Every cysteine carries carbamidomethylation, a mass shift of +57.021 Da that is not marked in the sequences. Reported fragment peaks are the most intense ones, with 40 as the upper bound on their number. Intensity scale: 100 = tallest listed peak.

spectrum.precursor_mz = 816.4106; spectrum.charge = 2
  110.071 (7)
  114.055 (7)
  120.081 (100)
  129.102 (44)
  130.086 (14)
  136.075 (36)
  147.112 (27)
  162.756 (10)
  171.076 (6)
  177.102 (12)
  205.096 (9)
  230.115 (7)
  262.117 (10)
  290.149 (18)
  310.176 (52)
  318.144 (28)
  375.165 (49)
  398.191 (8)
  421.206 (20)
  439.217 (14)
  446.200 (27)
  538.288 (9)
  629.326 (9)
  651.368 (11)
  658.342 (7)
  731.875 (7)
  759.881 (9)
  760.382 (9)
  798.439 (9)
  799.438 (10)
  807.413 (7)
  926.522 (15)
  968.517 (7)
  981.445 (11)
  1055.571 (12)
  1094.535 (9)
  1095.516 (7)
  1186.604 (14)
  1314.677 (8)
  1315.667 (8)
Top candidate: (ac)-AGFGAMEKFLVEYK (very strong)
Modifications: acetylation on the N-terminus
Molecular formula: C77H114N16O21S
Calculated mass: 1630.8065 Da
Error: +0.1 ppm
Share of listed intensity explained: 88%
Cleavages seen: 13 of 13
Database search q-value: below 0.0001
Source protein: Histone acetyltransferase type B catalytic subunit (HAT1, O14929)
Protein positions: 2-15
Observed mass: 1630.807 Da
Identified fragments: 120.081: imm(F) | 310.176: y_2 | 375.165: b_4 | 129.102: y_1-H2O | 136.075: imm(Y) | 318.144: b_3 | 147.112: y_1 | 446.200: b_5 | 421.206: y_3-H2O | 290.149: a_3 | 926.522: y_7 | 130.086: y_1-NH3 | 439.217: y_3 | 1186.604: y_9 | 1055.571: y_8 | 177.102: int GF-CO | 651.368: y_5 | 981.445: b_9 | 262.117: int GFG | 629.326: y_10^2 | 798.439: y_6 | 538.288: y_4 | 760.382: y_13^2+i | 759.881: y_13^2 | 1094.535: b_10 | 205.096: int GF | 1314.677: y_11 | 807.413: prec-H2O^2 | 114.055: b_1 | 171.076: b_2

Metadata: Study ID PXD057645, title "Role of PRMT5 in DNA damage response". The sample under study is from Homo sapiens. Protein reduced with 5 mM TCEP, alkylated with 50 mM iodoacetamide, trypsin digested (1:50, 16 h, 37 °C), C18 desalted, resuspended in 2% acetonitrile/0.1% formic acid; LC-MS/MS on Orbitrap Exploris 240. Proteolytic enzyme: trypsin. Fragmentation by HCD; spectra measured on Orbitrap Exploris 240.